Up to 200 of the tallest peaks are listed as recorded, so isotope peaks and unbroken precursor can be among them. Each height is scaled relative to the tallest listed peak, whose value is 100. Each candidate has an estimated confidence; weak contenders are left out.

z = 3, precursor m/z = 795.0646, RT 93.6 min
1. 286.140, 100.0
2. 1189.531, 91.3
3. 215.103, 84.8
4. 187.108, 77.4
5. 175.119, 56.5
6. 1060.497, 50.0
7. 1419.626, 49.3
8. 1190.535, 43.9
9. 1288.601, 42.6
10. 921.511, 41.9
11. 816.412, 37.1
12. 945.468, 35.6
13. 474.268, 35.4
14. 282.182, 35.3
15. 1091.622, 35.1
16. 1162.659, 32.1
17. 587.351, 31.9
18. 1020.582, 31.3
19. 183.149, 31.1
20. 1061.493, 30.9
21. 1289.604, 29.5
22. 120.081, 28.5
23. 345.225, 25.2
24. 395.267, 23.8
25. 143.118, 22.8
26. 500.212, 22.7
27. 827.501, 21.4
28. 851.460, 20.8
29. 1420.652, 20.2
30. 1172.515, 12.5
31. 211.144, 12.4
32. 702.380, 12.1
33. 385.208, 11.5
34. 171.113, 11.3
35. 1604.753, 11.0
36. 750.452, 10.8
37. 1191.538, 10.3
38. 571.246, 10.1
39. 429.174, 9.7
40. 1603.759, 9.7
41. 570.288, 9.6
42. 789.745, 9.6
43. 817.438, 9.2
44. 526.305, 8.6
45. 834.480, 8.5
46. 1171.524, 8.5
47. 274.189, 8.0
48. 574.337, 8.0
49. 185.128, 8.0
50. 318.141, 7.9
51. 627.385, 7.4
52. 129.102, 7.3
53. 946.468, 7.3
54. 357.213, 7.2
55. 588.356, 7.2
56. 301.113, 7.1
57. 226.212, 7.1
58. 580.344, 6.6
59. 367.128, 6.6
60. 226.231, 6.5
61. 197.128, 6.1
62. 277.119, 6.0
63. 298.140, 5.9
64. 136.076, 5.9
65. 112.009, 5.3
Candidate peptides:
- DVAVGQPIAIMVEDENDIEAVR (almost certain)
Calculated mass: 2382.1737 Da
Error: -0.7 ppm
Bond coverage: 18 of 21
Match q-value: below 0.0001
Stretches of unproven order: D1-V2, G5-Q6, P7-I8
Peak assignments: {"175.119": "y1", "274.189": "y2", "345.225": "y3", "474.268": "y4", "587.351": "y5", "702.380": "y6", "816.412": "y7", "945.468": "y8", "1060.497": "y9", "1189.531": "y10", "1288.601": "y11", "1419.626": "y12", "1603.759": "y14", "215.103": "b2", "286.140": "b3", "385.208": "b4", "570.288": "b6", "851.460": "b9", "1171.524": "y10-H2O", "1172.515": "y10-NH3", "187.108": "a2", "357.213": "a4", "143.118": "int. VA-CO", "171.113": "int. VA", "183.149": "int. PI-CO", "185.128": "int. IA", "211.144": "int. PI", "282.182": "int. PIA", "395.267": "int. PIAI", "526.305": "int. PIAIM", "588.356": "y5 iso1", "946.468": "y8 iso1", "1061.493": "y9 iso1", "1190.535": "y10 iso1", "1191.538": "y10 iso2", "1289.604": "y11 iso1", "1604.753": "y14 iso1"}

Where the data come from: Sample origin: Solanum lycopersicum. Cleavage enzyme: trypsin. The measurements were made on Q Exactive.